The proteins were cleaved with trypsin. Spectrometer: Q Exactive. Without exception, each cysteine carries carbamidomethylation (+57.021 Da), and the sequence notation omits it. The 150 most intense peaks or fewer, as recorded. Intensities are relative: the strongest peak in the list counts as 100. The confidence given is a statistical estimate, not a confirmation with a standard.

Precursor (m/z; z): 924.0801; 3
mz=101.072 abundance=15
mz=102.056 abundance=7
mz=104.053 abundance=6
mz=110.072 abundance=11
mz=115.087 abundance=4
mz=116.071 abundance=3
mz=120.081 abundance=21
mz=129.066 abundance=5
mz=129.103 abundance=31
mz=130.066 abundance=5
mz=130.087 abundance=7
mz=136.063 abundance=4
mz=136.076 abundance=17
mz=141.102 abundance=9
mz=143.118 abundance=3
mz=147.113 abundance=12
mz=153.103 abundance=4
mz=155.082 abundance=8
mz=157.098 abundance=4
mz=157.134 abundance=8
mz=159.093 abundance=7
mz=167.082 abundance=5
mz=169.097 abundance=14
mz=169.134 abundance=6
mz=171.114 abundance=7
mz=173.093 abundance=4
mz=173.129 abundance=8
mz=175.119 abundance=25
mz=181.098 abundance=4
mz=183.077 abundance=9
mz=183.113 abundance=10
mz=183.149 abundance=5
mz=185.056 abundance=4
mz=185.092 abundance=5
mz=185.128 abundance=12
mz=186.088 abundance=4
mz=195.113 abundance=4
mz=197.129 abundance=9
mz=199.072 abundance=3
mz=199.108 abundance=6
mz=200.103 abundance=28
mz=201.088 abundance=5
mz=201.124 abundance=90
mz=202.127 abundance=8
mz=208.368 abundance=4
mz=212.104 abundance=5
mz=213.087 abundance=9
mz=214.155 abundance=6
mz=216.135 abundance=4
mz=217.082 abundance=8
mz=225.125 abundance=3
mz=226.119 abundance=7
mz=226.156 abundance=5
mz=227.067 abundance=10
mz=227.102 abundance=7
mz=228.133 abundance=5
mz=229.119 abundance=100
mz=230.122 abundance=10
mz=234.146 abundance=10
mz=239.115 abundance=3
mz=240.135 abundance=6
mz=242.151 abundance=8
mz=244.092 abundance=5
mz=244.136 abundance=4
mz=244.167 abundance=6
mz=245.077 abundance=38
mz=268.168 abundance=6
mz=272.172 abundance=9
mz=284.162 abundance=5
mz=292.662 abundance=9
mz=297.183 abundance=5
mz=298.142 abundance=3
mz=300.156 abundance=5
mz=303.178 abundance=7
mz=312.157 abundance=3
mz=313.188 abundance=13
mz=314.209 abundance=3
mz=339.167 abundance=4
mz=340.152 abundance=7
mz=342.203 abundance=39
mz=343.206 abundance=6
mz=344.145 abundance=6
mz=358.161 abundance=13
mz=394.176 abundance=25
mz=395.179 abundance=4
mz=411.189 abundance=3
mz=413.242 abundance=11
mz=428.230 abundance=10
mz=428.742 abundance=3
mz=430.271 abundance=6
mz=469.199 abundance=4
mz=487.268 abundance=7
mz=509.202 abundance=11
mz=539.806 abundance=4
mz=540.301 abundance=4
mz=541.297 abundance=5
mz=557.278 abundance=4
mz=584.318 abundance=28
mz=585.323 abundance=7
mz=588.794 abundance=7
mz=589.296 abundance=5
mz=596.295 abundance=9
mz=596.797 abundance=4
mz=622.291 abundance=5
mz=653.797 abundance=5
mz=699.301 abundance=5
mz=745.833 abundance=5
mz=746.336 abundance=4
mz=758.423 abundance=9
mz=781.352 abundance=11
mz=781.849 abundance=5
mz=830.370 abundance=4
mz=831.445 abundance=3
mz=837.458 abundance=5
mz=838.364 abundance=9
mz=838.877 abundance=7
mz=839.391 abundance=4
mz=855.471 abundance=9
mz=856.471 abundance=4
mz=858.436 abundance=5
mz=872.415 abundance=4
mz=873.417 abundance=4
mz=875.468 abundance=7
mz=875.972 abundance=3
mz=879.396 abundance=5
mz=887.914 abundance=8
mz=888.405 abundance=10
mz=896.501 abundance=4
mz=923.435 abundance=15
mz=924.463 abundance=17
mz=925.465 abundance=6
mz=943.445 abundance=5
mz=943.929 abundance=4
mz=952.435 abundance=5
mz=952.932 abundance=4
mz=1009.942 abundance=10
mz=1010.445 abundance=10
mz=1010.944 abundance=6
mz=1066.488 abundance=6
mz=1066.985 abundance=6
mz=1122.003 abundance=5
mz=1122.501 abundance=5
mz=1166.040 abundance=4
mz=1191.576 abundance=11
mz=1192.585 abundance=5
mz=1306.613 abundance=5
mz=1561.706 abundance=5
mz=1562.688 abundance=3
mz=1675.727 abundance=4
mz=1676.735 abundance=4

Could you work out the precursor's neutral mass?
2769.218 Da, the result of (m/z minus 1.00728) times 3.

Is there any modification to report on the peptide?
Yes, namely phosphorylation on S12.

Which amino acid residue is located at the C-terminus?
Lysine, K.

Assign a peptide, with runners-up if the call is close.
{"DLIAQIDEVNAS[+79.9663]DDGVREQLDCSK": 0.99}

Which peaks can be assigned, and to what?
101.072 = imm. Q, 102.056 = imm. E, 129.103 = y1-H2O, 130.087 = y1-NH3, 147.113 = y1, 201.124 = a2, 202.127 = a2 isotope, 216.135 = y2-H2O, 229.119 = b2, 230.122 = b2 isotope, 234.146 = y2, 313.188 = internal IAQ, 314.209 = a3, 340.152 = internal IDE-H2O, 342.203 = b3, 343.206 = b3 isotope, 344.145 = internal DEV, 358.161 = internal IDE, 394.176 = y3, 395.179 = y3 isotope, 413.242 = b4, 509.202 = y4, 541.297 = b5, 596.295 = y10^2, 596.797 = y10^2 isotope, 622.291 = y5, 653.797 = y11^2, 745.833 = y13-H3PO4^2, 746.336 = y13-H3PO4^2 isotope, 781.352 = y14-H3PO4^2, 781.849 = y14-H3PO4^2 isotope, 838.364 = y15-H3PO4^2, 879.396 = y7, 887.914 = y16-H3PO4^2, 952.435 = y17-H3PO4^2, 952.932 = y17-H3PO4^2 isotope, 1009.942 = y18-H3PO4^2, 1010.445 = y18-H3PO4^2 isotope, 1010.944 = y18-H3PO4^2 2nd isotope, 1066.488 = y19-H3PO4^2, 1066.985 = y19-H3PO4^2 isotope, 1166.040 = y21-H3PO4^2, 1191.576 = y10, 1192.585 = y10 isotope, 1306.613 = y11, 1561.706 = y14-H3PO4, 1675.727 = y15-H3PO4, 1676.735 = y15-H3PO4 isotope

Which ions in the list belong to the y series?
y1, y2, y3, y4, y5, y7, y10 and y11.